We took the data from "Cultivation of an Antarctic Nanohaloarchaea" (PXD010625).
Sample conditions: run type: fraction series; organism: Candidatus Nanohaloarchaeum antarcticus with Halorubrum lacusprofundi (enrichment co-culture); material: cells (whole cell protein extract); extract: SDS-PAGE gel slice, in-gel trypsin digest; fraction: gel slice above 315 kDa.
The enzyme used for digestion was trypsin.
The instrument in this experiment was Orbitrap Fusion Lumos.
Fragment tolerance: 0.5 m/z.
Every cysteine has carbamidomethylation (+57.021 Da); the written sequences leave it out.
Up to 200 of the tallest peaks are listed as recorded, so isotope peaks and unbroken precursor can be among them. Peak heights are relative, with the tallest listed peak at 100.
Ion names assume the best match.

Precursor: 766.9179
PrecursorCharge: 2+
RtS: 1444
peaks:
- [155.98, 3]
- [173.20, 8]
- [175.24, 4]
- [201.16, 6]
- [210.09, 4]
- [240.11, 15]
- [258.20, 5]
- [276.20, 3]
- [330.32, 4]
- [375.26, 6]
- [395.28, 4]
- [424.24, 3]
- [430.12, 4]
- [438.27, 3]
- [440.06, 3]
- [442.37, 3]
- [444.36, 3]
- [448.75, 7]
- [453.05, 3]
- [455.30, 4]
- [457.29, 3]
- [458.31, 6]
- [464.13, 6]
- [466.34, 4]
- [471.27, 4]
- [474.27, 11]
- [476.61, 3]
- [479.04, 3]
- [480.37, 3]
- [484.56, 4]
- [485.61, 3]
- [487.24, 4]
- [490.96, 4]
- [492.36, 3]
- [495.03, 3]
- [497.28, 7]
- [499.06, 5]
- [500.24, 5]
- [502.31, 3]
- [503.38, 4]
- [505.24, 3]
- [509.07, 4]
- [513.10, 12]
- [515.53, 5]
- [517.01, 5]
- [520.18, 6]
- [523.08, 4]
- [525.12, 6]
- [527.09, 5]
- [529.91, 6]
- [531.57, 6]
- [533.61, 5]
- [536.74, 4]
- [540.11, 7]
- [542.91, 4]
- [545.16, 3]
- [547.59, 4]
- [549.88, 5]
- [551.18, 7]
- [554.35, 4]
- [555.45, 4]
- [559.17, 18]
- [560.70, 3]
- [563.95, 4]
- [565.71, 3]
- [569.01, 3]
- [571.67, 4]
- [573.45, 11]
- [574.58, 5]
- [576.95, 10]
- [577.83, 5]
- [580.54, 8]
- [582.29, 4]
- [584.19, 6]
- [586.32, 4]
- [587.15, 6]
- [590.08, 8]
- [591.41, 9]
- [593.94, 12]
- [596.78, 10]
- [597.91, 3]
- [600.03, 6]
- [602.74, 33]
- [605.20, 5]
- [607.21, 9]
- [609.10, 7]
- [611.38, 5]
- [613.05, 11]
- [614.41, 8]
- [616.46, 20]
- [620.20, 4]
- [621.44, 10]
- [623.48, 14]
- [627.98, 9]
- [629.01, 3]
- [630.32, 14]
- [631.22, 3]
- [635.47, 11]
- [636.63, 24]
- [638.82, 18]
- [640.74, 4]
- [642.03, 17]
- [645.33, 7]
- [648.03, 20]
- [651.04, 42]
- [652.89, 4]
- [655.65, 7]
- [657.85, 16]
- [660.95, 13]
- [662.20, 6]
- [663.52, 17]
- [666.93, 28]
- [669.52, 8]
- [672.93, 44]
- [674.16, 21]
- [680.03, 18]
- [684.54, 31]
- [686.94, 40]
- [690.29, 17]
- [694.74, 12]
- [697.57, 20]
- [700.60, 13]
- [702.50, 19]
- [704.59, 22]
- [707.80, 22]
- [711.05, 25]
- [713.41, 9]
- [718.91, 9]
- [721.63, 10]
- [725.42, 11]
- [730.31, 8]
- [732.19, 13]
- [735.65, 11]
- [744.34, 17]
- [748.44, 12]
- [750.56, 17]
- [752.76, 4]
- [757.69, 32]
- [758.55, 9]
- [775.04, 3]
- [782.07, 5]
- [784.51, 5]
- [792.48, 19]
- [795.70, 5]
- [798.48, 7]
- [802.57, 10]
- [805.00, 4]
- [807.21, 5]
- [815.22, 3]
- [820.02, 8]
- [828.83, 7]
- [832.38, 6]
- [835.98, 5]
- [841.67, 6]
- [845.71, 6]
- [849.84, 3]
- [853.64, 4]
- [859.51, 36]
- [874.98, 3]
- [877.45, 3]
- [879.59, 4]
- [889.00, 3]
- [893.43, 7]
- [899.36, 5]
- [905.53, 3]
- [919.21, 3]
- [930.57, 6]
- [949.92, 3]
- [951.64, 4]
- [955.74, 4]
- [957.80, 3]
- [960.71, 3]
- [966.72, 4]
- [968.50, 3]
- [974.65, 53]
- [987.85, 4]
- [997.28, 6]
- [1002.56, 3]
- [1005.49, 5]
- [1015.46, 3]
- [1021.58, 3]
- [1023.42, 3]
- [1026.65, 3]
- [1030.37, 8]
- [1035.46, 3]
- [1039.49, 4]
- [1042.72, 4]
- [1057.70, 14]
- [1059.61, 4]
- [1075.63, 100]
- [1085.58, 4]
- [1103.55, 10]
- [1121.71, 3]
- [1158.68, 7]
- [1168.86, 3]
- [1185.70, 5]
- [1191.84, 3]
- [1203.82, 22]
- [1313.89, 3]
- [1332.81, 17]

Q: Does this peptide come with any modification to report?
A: None to report.

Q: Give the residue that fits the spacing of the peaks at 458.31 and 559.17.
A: The difference is 100.86, which corresponds to threonine (T), residue mass 101.05.

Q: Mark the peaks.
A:
173.20,a2
175.24,y1
201.16,b2
276.20,y2
330.32,b3
375.26,y3
458.31,b4
474.27,y4
559.17,b5
573.45,y5
574.58,y5 isotope
602.74,y11++
666.93,y12++
713.41,b7-H2O
757.69,prec-H2O++
784.51,y7-H2O
802.57,y7
832.38,b8
859.51,y8
974.65,y9
1059.61,b10
1075.63,y10
1158.68,b11
1185.70,y11-H2O
1203.82,y11
1332.81,y12

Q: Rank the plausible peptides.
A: SIEKTDGTQVVVTR - near certain

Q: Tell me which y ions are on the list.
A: y1, y2, y3, y4, y5, y7, y8, y9, y10, y11 and y12.

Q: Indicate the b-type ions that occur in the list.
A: b2, b3, b4, b5, b8, b10 and b11.